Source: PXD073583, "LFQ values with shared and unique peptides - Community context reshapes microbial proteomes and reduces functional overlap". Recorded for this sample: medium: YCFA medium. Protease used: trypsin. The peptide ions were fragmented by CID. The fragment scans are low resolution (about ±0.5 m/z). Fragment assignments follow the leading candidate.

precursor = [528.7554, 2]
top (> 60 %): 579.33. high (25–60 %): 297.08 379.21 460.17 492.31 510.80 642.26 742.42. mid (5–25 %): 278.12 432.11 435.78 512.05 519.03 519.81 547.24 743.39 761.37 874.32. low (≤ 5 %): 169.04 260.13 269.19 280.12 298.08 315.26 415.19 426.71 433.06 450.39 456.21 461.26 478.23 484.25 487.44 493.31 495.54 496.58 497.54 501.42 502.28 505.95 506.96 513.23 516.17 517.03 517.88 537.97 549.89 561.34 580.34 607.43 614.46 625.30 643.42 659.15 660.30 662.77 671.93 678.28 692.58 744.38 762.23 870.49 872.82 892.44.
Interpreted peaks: 278.12 is y(2), 379.21 is y(3), 492.31 is y(4), 579.33 is y(5), 742.42 is y(6), 435.78 is y(7) 2+, 315.26 is b(3), 561.34 is y(5)-H2O, 426.71 is y(7)-H2O 2+, 297.08 is b(3)-H2O, 460.17 is b(4)-H2O, 547.24 is b(5)-H2O, 660.30 is b(6)-H2O, 761.37 is b(7)-H2O, 892.44 is b(8)-H2O, 519.81 is p-H2O 2+, 493.31 is y(4) isotope, 580.34 is y(5) isotope, 743.39 is y(6) isotope, 762.23 is b(7)-H2O isotope
Leading candidate: EGQYSITMK, high
Molecular formula: C45H73N11O16S | Theoretical neutral mass: 1055.4957 Da | Precursor mass error: +0.5 ppm | Intensity explained: 67% | From protein: Phosphoglucomutase (SAMN02745229_04039, A0A1M6G7G0) | Position in protein: 462-470 | Species: Butyrivibrio fibrisolvens